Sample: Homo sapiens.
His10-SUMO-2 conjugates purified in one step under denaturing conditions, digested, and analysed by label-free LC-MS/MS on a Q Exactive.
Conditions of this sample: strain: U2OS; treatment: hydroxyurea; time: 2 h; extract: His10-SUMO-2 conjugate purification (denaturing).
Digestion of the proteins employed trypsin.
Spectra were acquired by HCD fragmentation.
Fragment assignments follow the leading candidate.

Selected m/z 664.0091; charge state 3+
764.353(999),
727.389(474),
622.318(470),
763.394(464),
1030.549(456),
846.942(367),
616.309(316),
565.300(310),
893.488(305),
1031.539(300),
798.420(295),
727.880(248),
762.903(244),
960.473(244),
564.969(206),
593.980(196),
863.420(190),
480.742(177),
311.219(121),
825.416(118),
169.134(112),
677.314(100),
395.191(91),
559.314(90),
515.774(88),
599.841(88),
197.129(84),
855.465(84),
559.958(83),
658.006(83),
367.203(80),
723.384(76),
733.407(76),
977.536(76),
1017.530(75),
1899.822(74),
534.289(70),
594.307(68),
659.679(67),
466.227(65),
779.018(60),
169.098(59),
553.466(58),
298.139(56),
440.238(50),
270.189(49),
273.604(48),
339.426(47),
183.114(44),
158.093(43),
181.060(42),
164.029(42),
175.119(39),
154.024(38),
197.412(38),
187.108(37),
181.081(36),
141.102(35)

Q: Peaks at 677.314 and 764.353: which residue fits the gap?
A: Delta = 87.039; match: serine (S) (residue mass 87.032).

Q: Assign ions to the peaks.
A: 175.12 is y1, 677.31 is y6, 764.35 is y7, 863.42 is y8, 960.47 is y9, 480.74 is y9^2, 727.39 is y13^2, 762.90 is y14^2, 798.42 is y15^2, 846.94 is y16^2, 298.14 is b3, 395.19 is b4, 466.23 is b5, 893.49 is b9, 1030.55 is b10, 515.77 is b10^2, 158.09 is y1-NH3, 183.11 is a2, 658.01 is prec-H2O^3, 141.10 is internal PA-CO, 169.10 is internal PA, 169.13 is internal PV-CO, 187.11 is internal VS, 197.13 is internal PV

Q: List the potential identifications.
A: (pyro)-QVSPAASLRHPVSTSENAR (0.99)

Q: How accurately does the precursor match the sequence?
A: m/z calculated: 664.0082. Resulting error: +1.3 ppm.

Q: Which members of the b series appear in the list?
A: b3, b4, b5, b9 and b10.

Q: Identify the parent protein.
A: Protein TASOR 2 (TASOR2, Q5VWN6), residues 1085 to 1103.